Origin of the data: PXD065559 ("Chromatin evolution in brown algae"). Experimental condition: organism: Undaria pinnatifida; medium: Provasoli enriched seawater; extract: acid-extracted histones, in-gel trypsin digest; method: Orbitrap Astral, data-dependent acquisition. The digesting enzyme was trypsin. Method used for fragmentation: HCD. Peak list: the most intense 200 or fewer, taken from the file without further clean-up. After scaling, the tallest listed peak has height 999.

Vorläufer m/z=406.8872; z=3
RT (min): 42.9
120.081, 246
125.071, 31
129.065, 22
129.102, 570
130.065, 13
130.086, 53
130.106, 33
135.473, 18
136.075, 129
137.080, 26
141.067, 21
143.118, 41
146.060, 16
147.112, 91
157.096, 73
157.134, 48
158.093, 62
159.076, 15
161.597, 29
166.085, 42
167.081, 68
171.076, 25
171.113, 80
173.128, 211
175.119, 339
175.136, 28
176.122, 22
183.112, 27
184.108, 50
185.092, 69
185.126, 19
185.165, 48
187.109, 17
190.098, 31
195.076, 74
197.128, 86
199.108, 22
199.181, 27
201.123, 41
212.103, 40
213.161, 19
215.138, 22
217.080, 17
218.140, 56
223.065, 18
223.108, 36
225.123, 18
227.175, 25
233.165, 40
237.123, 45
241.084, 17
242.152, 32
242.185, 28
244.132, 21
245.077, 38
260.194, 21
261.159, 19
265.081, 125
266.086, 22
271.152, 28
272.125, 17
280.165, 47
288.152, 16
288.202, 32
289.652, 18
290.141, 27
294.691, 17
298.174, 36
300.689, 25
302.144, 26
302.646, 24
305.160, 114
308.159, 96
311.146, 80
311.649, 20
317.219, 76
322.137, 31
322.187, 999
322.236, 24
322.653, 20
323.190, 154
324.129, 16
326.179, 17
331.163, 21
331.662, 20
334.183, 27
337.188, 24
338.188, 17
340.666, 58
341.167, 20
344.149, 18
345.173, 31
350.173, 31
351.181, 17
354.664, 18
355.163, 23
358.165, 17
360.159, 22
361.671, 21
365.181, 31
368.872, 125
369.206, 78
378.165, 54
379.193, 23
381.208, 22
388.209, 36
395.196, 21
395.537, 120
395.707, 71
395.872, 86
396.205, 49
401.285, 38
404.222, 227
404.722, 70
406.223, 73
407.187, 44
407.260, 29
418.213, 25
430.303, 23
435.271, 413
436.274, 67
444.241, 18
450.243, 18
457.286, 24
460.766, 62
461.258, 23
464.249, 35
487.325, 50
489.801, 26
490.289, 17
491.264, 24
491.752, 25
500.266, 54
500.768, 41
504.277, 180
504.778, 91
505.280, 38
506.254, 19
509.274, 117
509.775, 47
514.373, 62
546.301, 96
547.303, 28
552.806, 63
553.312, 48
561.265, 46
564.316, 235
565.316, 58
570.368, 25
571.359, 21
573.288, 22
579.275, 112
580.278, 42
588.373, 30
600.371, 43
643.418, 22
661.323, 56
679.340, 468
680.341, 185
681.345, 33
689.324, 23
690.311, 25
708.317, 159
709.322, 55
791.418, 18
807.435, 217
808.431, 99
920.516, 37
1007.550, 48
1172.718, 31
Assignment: NPSLKDELFR (99%)
Modified residues: none
Elemental formula: C54H87N15O17
Calculated mass: 1217.6404 Da
Matched intensity: 56%
Observed mass: 1217.640 Da
Fragment matches:
imm. F 120.081
int(PS-CO) 157.096
y1-NH3 158.093
y2++ 161.597
int(PS-H2O) 167.081
int(SL-CO) 173.128
y1 175.119
y1 iso1 176.122
int(SL-H2O) 183.112
a2 184.108
int(PS) 185.092
b2-NH3 195.076
int(SL) 201.123
b2 212.103
int(DE-CO) 217.080
y3++ 218.140
int(LF-CO) 233.165
int(LK) 242.185
int(DE) 245.077
int(LF) 261.159
int(PSL-H2O) 280.165
int(PSL) 298.174
y2-NH3 305.160
y2 322.187
y2 iso1 323.190
y9+++ 368.872
y9+++ iso1 369.206
b4-NH3 395.196
y6-NH3++ 395.707
y6-NH3++ iso1 396.205
y6++ 404.222
y6++ iso1 404.722
y3 435.271
y3 iso1 436.274
int(SLKD) 444.241
y7++ 460.766
y8++ 504.277
y8++ iso1 504.778
y8++ iso2 505.280
y4-H2O 546.301
y4-H2O iso1 547.303
y9++ 552.806
y9++ iso1 553.312
y4 564.316
y4 iso1 565.316
y5-H2O 661.323
y5 679.340
y5 iso1 680.341
y5 iso2 681.345
y6 807.435
y6 iso1 808.431
y7 920.516
y8 1007.550